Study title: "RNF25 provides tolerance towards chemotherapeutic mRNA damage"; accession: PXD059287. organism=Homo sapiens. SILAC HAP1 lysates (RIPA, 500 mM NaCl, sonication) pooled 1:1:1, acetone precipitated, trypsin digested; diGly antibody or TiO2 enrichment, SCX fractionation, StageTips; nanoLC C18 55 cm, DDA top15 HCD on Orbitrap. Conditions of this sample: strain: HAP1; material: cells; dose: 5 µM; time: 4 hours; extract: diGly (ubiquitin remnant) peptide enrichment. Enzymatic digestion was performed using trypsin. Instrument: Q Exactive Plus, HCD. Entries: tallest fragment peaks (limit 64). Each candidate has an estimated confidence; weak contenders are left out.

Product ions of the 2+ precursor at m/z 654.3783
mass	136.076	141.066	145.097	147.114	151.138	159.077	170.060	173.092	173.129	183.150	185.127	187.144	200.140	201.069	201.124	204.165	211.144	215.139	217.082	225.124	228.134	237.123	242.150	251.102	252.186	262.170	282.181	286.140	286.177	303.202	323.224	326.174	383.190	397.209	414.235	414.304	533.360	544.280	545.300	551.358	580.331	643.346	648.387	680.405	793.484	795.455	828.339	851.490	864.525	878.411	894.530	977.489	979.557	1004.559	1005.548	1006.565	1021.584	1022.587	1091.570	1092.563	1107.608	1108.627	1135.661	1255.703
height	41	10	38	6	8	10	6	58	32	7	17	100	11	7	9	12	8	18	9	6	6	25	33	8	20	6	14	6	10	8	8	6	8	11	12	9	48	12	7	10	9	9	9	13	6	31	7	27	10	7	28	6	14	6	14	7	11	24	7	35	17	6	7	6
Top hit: TALQVFDPLAK(+4)T - 99%
Formula: C60H94[2H]4N14O18 | Theoretical neutral mass: 1306.7435 Da | Precursor error: -1.1 ppm | Bond coverage: 8 of 11 | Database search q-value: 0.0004 | From protein: Synaptojanin-2 (SYNJ2, O15056) | Position in protein: 1485-1496 | Species: Homo sapiens | Precursor neutral mass: 1306.742 Da
Matched peaks:
* 145.097 = a_2
* 173.092 = b_2
* 252.186 = y_2
* 282.181 = int. PLA
* 286.177 = b_3
* 323.224 = y_3
* 326.174 = int. DPL
* 397.209 = b_4-NH3
* 414.235 = b_4
* 414.304 = int. PLAK(+4)
* 533.360 = y_5
* 643.346 = b_6-NH3
* 648.387 = y_6
* 795.455 = y_7
* 894.530 = y_8
* 1005.548 = y_9-NH3
* 1022.587 = y_9
* 1135.661 = y_10